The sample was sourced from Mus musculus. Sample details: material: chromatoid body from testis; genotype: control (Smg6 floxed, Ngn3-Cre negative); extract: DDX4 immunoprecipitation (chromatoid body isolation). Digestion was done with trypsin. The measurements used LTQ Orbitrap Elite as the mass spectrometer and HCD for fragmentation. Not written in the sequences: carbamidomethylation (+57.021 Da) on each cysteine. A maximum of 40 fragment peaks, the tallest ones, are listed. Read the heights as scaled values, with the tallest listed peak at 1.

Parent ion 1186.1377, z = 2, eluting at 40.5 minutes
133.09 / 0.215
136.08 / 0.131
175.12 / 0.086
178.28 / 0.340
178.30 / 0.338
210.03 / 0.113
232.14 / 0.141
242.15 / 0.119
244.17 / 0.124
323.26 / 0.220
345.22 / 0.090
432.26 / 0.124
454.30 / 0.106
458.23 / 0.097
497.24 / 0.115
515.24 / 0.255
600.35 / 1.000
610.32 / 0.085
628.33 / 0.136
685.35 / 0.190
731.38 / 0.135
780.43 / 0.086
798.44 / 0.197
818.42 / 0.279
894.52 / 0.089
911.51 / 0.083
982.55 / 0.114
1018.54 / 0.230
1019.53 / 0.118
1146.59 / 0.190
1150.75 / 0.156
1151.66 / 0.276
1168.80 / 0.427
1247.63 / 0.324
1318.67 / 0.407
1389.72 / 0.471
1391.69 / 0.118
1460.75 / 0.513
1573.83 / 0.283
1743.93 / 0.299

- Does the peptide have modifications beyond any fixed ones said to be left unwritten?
  No, none to report.

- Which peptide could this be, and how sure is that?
  DLSAAGIGLLAAATQSLSMPASLGR
Estimated confidence: confident, 99%
Other possibilities: none in contention

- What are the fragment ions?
  175.12,y1
232.14,y2
242.15,int(AGI)
345.22,y3
432.26,y4
458.23,b5
497.24,b6-H2O
515.24,b6
600.35,y6
610.32,b7-H2O
628.33,b7
685.35,b8
731.38,y7
780.43,b9-H2O
798.44,b9
818.42,y8
911.51,b10
982.55,b11
1018.54,y10
1146.59,y11
1247.63,y12
1318.67,y13
1389.72,y14
1460.75,y15
1573.83,y16
1743.93,y18

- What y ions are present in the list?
  y1, y2, y3, y4, y6, y7, y8, y10, y11, y12, y13, y14, y15, y16 and y18.

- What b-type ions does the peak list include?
  b5, b6, b7, b8, b9, b10 and b11.

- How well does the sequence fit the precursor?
  Taking 1186.1361 as the calculated m/z, the error equals +1.3 ppm.

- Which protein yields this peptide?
  Matrin-3 (Matr3, Q8K310), residues 20 to 44; number of other genes with the same peptide: 1.